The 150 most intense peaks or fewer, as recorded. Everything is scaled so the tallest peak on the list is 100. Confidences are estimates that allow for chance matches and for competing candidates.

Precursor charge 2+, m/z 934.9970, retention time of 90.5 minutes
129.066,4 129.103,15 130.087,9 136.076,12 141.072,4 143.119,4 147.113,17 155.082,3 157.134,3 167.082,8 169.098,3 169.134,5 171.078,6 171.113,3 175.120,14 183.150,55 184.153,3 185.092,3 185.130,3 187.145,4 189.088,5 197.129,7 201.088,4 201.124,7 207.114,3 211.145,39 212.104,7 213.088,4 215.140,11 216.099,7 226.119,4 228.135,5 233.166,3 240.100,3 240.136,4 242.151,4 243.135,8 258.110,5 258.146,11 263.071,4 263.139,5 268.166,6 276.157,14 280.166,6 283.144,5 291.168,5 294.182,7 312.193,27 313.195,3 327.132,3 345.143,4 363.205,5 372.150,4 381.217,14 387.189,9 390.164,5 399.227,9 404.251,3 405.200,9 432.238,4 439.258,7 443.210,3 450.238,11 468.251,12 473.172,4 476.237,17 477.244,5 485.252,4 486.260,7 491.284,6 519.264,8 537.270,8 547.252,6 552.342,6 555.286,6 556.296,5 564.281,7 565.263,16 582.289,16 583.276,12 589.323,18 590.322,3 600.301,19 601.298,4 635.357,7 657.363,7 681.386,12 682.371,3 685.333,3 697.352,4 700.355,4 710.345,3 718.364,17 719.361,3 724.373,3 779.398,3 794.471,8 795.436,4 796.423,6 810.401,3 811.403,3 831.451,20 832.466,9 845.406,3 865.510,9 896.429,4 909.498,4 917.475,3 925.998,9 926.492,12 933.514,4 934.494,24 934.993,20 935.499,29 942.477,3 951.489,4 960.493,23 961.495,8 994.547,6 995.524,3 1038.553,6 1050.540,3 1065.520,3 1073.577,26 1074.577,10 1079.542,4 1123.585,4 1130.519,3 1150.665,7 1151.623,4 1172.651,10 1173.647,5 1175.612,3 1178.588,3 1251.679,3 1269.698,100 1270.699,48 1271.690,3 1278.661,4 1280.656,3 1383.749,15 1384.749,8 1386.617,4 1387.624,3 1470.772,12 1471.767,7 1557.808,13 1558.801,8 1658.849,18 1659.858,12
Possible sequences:
#1 PLTSSNPVLELELAEEK 99%
Molecular formula: C82H137N19O30; Residues whose order the peaks leave open: P1-L2
Matched peaks: 1269.698 y11, 183.150 a2, 1270.699 y11 isotope, 211.145 b2, 935.499 precursor 2+ isotope, 312.193 b3, 1073.577 y9, 960.493 y8, 934.993 precursor 2+, 831.451 y7, 600.301 b6, 1658.849 y15, 589.323 y5, 476.237 y4, 147.113 y1, 718.364 y6, 582.289 b6-H2O, 1383.749 y12, 129.103 y1-H2O, 381.217 b4-H2O, 276.157 y2, 1557.808 y14, 926.492 precursor-NH3 2+, 1470.772 y13, 583.276 b6-NH3, 1659.858 y15 isotope, 681.386 int PVLELE, 468.251 b5-H2O, 215.140 int LT, 258.146 y2-H2O, 1172.651 y10, 1074.577 y9 isotope, 399.227 b4, 387.189 y3-H2O, 925.998 precursor-H2O 2+, 130.087 y1-NH3, 405.200 y3, 961.495 y8 isotope, 1384.749 y12 isotope, 1558.801 y14 isotope, 243.135 int LE, 294.182 b3-H2O, 197.129 int PV, 486.260 b5, 635.357 y11 2+, 1471.767 y13 isotope, 212.104 int NP, 439.258 int PVLE, 171.078 int TS-H2O, 1038.553 b10, 552.342 int PVLEL, 796.423 b8, 1173.647 y10 isotope, 169.134 int PV-CO, 390.164 int TSSN, 477.244 y4 isotope, 189.088 int TS, 697.352 b7, 909.498 b9, 601.298 b6 isotope, 201.088 int AE, 187.145 int LT-CO, 700.355 y6-H2O, 1151.623 b11, 719.361 y6 isotope, 184.153 a2 isotope, 313.195 b3 isotope, 590.322 y5 isotope, 779.398 y14 2+, 1251.679 y11-H2O, 942.477 y8-H2O, 157.134 int LA-CO, 185.130 int LA

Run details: This one is from Homo sapiens. Experimental condition: time: 7 h; method: label-free. The proteins had been digested by trypsin. Fragmented using HCD.